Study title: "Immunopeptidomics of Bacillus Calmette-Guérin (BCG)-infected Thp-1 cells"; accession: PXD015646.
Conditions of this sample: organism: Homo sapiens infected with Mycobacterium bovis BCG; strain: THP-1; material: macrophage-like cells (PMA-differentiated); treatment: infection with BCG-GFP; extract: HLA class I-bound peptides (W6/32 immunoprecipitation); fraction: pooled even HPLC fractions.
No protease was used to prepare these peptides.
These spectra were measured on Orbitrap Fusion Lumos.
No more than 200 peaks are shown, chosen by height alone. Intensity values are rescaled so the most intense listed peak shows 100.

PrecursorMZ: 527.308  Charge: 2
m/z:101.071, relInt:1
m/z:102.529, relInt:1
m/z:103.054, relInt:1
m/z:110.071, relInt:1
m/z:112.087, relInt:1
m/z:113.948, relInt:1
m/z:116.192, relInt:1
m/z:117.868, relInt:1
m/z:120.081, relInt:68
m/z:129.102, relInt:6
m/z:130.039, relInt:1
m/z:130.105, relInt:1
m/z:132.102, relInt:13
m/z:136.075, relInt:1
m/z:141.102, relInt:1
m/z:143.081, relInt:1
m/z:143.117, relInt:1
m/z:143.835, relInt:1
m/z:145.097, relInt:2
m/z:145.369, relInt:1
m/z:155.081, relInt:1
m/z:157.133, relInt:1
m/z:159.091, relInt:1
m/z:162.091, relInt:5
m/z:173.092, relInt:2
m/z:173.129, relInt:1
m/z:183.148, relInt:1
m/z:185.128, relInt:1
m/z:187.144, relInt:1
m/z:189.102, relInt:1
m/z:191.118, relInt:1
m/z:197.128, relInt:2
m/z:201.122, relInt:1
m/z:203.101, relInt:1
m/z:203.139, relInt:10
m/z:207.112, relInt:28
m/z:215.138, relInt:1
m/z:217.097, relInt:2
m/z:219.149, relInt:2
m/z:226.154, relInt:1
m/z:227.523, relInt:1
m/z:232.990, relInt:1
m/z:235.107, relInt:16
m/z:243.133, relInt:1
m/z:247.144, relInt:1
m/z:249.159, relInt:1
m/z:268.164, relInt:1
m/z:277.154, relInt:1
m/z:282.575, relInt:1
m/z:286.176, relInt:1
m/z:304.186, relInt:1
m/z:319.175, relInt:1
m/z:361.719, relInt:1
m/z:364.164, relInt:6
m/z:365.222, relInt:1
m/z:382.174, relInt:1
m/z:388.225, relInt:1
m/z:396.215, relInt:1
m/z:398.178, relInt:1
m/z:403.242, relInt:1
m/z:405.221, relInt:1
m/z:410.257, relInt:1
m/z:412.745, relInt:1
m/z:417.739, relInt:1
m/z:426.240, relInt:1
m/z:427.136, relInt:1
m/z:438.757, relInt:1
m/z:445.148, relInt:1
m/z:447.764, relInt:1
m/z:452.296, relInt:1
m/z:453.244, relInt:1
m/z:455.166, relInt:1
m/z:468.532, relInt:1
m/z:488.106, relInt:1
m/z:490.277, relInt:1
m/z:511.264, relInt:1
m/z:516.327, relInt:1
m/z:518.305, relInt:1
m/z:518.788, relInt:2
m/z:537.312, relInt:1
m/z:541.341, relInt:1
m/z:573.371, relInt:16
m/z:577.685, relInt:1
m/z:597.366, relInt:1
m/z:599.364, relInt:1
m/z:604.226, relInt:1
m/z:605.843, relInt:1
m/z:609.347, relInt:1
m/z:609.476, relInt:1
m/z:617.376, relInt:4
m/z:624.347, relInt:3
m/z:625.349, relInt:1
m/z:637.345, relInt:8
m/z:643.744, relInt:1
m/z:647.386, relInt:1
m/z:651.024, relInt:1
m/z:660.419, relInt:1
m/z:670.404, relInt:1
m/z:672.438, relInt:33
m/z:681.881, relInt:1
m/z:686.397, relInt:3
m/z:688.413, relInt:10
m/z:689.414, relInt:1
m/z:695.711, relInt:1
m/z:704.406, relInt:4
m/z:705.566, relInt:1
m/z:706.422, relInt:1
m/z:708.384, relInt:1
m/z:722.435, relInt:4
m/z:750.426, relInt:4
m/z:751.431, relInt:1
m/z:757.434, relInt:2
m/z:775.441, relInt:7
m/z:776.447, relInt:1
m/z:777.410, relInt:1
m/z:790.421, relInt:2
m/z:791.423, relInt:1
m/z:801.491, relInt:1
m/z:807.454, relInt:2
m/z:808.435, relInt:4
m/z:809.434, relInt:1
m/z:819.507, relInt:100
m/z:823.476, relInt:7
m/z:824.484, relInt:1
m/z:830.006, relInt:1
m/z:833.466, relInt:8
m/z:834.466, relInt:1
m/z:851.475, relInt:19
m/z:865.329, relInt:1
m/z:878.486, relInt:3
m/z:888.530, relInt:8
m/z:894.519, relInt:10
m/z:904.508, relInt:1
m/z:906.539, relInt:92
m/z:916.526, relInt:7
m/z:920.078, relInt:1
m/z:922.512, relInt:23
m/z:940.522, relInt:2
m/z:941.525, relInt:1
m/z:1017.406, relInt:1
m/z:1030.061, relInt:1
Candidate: FSFVRITAL, probability 99%
Elemental formula: C51H80N12O12
Matched intensity: 80%
Cleavages seen: 8 of 8
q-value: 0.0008
Precursor neutral mass: 1052.601 Da
Order taken from the database: none
Marked peaks:
- Imm-R-NH3, 112.09
- Imm-F, 120.08
- y1, 132.10
- TA-CO internal, 145.10
- TA-H2O internal, 155.08
- TA internal, 173.09
- y2-H2O, 185.13
- IT-CO internal, 187.14
- IT-H2O internal, 197.13
- y2, 203.14
- a2, 207.11
- IT internal, 215.14
- b2-H2O, 217.10
- FV-CO internal, 219.15
- b2, 235.11
- FV internal, 247.14
- y3-H2O, 286.18
- y3, 304.19
- b5(2+), 319.18
- b3-H2O, 364.16
- b3, 382.17
- FVR internal, 403.24
- y7(2+), 410.26
- b7(2+), 426.24
- b8-NH3(2+), 453.24
- SFVR internal, 490.28
- FVRI internal, 516.33
- precursor-H2O(2+), 518.31
- precursor-NH3(2+), 518.79
- y5, 573.37
- a5, 609.35
- b5, 637.35
- y6, 672.44
- a6, 722.44
- b6, 750.43
- b6 iso1, 751.43
- y7-H2O, 801.49
- y7, 819.51
- a7, 823.48
- a7 iso1, 824.48
- b7-H2O, 833.47
- b7-H2O iso1, 834.47
- b7, 851.48
- y8-H2O, 888.53
- a8, 894.52
- b8-H2O, 904.51
- y8, 906.54
- b8, 922.51